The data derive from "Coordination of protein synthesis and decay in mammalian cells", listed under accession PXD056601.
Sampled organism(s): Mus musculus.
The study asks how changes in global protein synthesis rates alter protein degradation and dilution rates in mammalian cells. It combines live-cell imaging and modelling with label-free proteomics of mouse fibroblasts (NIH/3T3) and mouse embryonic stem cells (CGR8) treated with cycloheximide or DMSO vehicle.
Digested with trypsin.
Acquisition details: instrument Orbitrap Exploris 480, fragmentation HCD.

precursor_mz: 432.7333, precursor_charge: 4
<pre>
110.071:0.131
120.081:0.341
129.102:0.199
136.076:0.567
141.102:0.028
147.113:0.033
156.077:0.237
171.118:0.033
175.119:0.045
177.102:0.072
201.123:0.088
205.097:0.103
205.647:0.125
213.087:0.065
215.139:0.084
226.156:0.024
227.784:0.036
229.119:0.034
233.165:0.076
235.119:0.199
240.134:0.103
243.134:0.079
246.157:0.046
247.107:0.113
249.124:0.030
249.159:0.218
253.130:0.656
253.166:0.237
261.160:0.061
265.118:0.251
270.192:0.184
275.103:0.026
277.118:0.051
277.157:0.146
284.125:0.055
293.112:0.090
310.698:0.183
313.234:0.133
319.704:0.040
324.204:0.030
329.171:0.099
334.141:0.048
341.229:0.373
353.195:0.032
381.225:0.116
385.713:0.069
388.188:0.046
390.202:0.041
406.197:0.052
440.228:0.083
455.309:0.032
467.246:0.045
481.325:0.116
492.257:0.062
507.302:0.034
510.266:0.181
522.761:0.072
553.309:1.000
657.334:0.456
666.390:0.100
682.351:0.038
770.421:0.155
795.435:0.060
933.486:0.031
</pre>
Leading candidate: LRAPDLEYLFEKPH (99%)
Mods: none; Formula: C81H122N20O22; Monoisotopic mass: 1726.9043 Da; Precursor error: -0.1 ppm; Matched intensity: 81%; Protein match: Succinate dehydrogenase assembly factor 2, mitochondrial (Sdhaf2, Q8C6I2); Stretches of unproven order: L1-R2, P4-D5
Annotated peaks: 156.077 -> y1 | 253.130 -> y2 | 381.225 -> y3 | 510.266 -> y4 | 657.334 -> y5 | 329.171 -> y5^2 | 770.421 -> y6 | 385.713 -> y6^2 | 933.486 -> y7 | 467.246 -> y7^2 | 270.192 -> b2 | 341.229 -> b3 | 171.118 -> b3^2 | 553.309 -> b5 | 277.157 -> b5^2 | 666.390 -> b6 | 795.435 -> b7 | 235.119 -> y2-18 | 492.257 -> y4-18 | 522.761 -> y8-18^2 | 253.166 -> b2-17 | 324.204 -> b3-17 | 313.234 -> a3 | 201.123 -> int(DL-28) | 213.087 -> int(PD) | 215.139 -> int(LE-28) | 226.156 -> int(KP) | 229.119 -> int(DL) | 233.165 -> int(LF-28) | 243.134 -> int(LE) | 249.124 -> int(FE-28) | 261.160 -> int(LF) | 265.118 -> int(EY-28) | 275.103 -> int(EY-18) | 277.118 -> int(FE) | 284.125 -> int(APD) | 293.112 -> int(EY) | 388.188 -> int(LEY-18) | 390.202 -> int(LFE) | 406.197 -> int(LEY) | 440.228 -> int(RAPD) | 110.071 -> imm. H | 120.081 -> imm. F | 136.076 -> imm. Y